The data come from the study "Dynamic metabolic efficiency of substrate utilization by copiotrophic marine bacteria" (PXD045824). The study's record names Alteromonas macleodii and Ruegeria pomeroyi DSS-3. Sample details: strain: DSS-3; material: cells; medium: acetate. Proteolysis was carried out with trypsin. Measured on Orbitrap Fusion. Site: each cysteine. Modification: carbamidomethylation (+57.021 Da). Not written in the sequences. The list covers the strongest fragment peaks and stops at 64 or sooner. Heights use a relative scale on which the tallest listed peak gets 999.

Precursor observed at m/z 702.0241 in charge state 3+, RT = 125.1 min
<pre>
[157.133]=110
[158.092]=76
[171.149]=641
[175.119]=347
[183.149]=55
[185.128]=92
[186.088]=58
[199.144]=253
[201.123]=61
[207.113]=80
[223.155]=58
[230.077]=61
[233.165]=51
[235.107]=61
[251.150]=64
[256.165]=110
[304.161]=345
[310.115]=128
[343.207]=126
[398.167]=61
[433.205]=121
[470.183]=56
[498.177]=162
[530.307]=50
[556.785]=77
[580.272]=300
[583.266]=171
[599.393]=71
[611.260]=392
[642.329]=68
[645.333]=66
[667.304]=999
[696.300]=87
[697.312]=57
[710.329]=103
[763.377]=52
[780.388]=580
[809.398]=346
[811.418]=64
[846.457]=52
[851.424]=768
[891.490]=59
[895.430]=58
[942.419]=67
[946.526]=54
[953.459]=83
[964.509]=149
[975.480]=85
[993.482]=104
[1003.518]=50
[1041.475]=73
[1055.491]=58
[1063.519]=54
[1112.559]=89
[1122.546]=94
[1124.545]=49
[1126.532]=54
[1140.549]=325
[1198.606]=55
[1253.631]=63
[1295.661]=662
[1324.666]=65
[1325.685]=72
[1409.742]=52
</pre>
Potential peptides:
1. VVGMGDHLPSFIALSFEER [0.99]
Explained intensity: 73%; Bond coverage: 13 of 18; Organism: Ruegeria pomeroyi; Order taken from the database: M4-L8
Peak identities: 157.133: int IA-CO | 158.092: y1-NH3 | 171.149: a2 | 175.119: y1 | 185.128: int IA | 199.144: b2 | 201.123: int LS | 207.113: int SF-CO | 223.155: int HL-CO | 235.107: int SF | 251.150: int HL | 256.165: b3 | 304.161: y2 | 310.115: int GDH | 433.205: y3 | 580.272: y4 | 667.304: y5 | 780.388: y6 | 809.398: b8 | 851.424: y7 | 953.459: y17++ | 964.509: y8 | 975.480: b10-H2O | 993.482: b10 | 1112.559: a11 | 1122.546: b11-H2O | 1140.549: b11 | 1198.606: y10 | 1253.631: b12 | 1295.661: y11 | 1324.666: b13